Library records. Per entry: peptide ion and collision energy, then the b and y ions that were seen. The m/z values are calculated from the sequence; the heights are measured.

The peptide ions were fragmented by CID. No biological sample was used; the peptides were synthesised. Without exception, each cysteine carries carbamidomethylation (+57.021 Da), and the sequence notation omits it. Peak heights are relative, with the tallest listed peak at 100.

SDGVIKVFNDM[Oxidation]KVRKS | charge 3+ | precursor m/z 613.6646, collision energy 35
740.92,100 = y12^2+
818.96,44 = y14^2+
382.73,42 = y6^2+
684.38,31 = y11^2+
570.80,20 = y9^2+
489.31,18 = y4
1075.54,18 = b10
203.07,15 = b2
359.16,14 = b4
699.40,11 = b7
620.33,11 = y10^2+
260.09,11 = b3
497.26,9 = y8^2+
538.27,9 = b10^2+
675.84,8 = b12^2+
472.24,7 = b5
390.25,7 = y3
764.44,6 = y6
440.24,5 = y7^2+
803.42,4 = b14^2+
790.45,4 = y13^2+
876.48,4 = y15^2+
725.37,4 = b13^2+
846.47,4 = b8
993.51,4 = y8
300.67,4 = b6^2+
309.21,3 = y5^2+
879.47,3 = y7
617.41,3 = y5
600.34,2 = b6
960.51,2 = b9
234.14,2 = y2
1140.58,1 = y9
1239.65,1 = y10
1222.58,1 = b11
245.16,1 = y4^2+
1367.75,1 = y11

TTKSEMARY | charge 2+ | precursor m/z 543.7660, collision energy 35
442.72,100 = y7^2+
756.33,92 = y6
453.23,25 = b8^2+
669.30,21 = y5
884.43,18 = y7
493.24,17 = y8^2+
409.22,7 = y3
418.23,7 = b4
331.20,6 = b3
203.10,4 = b2
338.18,4 = y2
678.31,3 = b6
749.35,2 = b7
540.26,2 = y4
182.08,1 = y1
985.48,1 = y8
547.27,1 = b5
905.45,1 = b8
375.18,1 = b7^2+
274.14,1 = b5^2+
378.67,1 = y6^2+

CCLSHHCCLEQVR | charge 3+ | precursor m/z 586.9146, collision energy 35
719.84,100 = y11^2+
551.25,84 = y8^2+
663.30,64 = y10^2+
482.72,42 = y7^2+
531.29,36 = y4
558.19,30 = b8^2+
619.78,25 = y9^2+
804.40,23 = y6
644.37,22 = y5
964.43,20 = y7
795.30,18 = b6
799.85,18 = y12^2+
321.07,17 = b2
679.25,16 = b10^2+
434.15,16 = b3
478.17,15 = b7^2+
521.18,15 = b4
402.25,12 = y3
743.28,12 = b11^2+
658.24,11 = b5
398.15,9 = b6^2+
792.81,9 = b12^2+
274.19,6 = y2
1101.49,6 = y8
175.12,5 = y1
614.73,4 = b9^2+
955.33,2 = b7
266.15,2 = y4^2+
1115.36,1 = b8

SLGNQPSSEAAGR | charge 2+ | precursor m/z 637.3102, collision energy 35
774.37,100 = y8
500.25,23 = b5
537.25,17 = y11^2+
902.43,8 = y9
1073.50,6 = y11
374.21,5 = y4
372.19,5 = b4
232.14,4 = y2
677.32,4 = y7
303.18,4 = y3
503.26,3 = y5
590.29,3 = y6
451.72,3 = y9^2+
508.74,3 = y10^2+
1042.48,2 = b11
201.12,2 = b2
593.79,2 = y12^2+
971.44,2 = b10
900.41,1 = b9
597.30,1 = b6
1016.48,1 = y10
771.36,1 = b8
387.69,1 = y8^2+
258.14,1 = b3
684.33,1 = b7
1099.50,1 = b12
339.16,1 = y7^2+
1186.58,1 = y12

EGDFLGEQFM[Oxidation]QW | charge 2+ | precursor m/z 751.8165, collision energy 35
941.38,100 = y7
562.25,69 = b5
627.26,60 = y4
876.37,57 = b8
1298.54,57 = b11
1170.48,52 = b10
1023.44,35 = b9
1054.47,34 = y8
480.19,29 = y3
333.16,27 = y2
619.27,16 = b6
449.17,14 = b4
884.36,13 = y6
1201.53,11 = y9
302.10,9 = b3
1373.58,1 = y11
755.32,1 = y5
1316.56,1 = y10
748.31,1 = b7

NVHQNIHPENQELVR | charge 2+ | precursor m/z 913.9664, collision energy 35
984.51,100 = y8
1121.57,55 = y9
843.42,46 = b7
807.41,43 = y13^2+
706.36,23 = b6
1348.70,15 = y11
1234.65,11 = y10
758.42,9 = y6
593.28,7 = b5
1476.76,7 = y12
1652.81,5 = b14
479.24,5 = b4
738.88,5 = y12^2+
887.46,4 = y7
1069.52,4 = b9
351.18,2 = b3
644.37,2 = y5
856.95,2 = y14^2+
387.27,2 = y3
1311.62,2 = b11
516.31,2 = y4
1440.66,2 = b12
777.38,2 = b13^2+
1183.56,1 = b10
720.83,1 = b12^2+
1553.75,1 = b13
1613.81,1 = y13
674.85,1 = y11^2+
592.28,1 = b10^2+
940.47,1 = b8
617.83,1 = y10^2+
561.29,1 = y9^2+
492.76,1 = y8^2+
444.23,1 = y7^2+
274.19,1 = y2
470.74,1 = b8^2+
422.21,1 = b7^2+